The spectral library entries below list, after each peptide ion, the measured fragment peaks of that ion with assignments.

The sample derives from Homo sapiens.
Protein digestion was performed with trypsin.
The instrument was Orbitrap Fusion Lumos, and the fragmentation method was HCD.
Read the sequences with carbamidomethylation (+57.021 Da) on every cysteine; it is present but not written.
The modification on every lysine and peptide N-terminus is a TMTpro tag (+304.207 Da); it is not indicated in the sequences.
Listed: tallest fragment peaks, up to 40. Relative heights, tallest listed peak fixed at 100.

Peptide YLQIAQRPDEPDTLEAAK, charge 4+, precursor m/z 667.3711
178.404 24
178.411 26
187.144 7 internal TL-CO
213.086 5 internal PD
215.139 5 internal TL
230.170 7
243.134 5 internal LE
261.682 7 y2^2
296.124 9 internal PDT-H2O
305.214 9 intact tag
314.134 5 internal PDT
388.288 6
451.320 100 y1
468.277 17 b1
522.357 79 y2
581.362 13 b2
589.354 9 b7^2
593.394 54 y3
611.655 6
634.016 5
695.393 25 b9^2
704.425 7 y4-H2O
709.420 24 b3
722.436 29 y4
746.419 6
759.914 52 b10^2
760.416 56 b10^2 13C
822.504 7 b4
865.955 71 b12^2
894.469 16
902.481 9
907.473 55 b13-H2O^2
916.478 63 b13^2
959.024 5
959.523 7
964.015 5 b14-H2O^2
973.020 14 b14^2
973.521 22 b14^2 13C
992.442 5
1037.541 8 b15^2
Certainty: 99%

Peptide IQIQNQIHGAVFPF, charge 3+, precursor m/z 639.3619
110.071 8 imm H
120.081 15 imm F
136.076 4
141.102 10
169.097 10
178.406 100
178.413 6
178.415 3
195.087 3
240.134 8
263.139 43 y2
286.165 5
365.193 3 internal HGAV
366.751 6
404.283 4
418.299 5 b1
451.320 25
515.304 5
546.357 8 b2
548.373 5
564.404 11
618.414 3
635.441 6
659.441 7 b3
668.886 24 b9^2
690.409 7
704.405 26 b10^2
732.494 28
733.441 29
739.944 4
753.939 12 b11^2
787.499 4 b4
832.510 26
901.543 4 b5
945.594 21
971.620 5
1029.602 10 b6
1142.685 10 b7
1821.476 5
1890.155 3
Certainty: 99%

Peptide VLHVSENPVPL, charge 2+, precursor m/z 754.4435
110.071 9 imm H
169.133 11
178.403 6
178.409 35
229.154 46 y2
327.717 38
331.124 5 internal SEN
377.251 17
404.283 10 b1
411.761 5 b5-H2O^2
412.263 7
420.767 15 b5^2
421.268 18
476.283 10 b6-H2O^2
476.784 12
485.288 14 b6^2
485.789 20
517.367 19 b2
520.300 7
528.312 11
528.813 20
533.304 7 b7-H2O^2
533.804 19
534.299 11
542.309 50 b7^2
542.811 100
582.330 5
590.836 18 b8^2
591.337 60
618.360 10
621.317 6
626.874 5
654.426 28 b3
720.384 15
833.468 9
834.471 9
1083.610 9 b7
1084.613 17
1181.666 6
1280.735 6
Certainty: 99%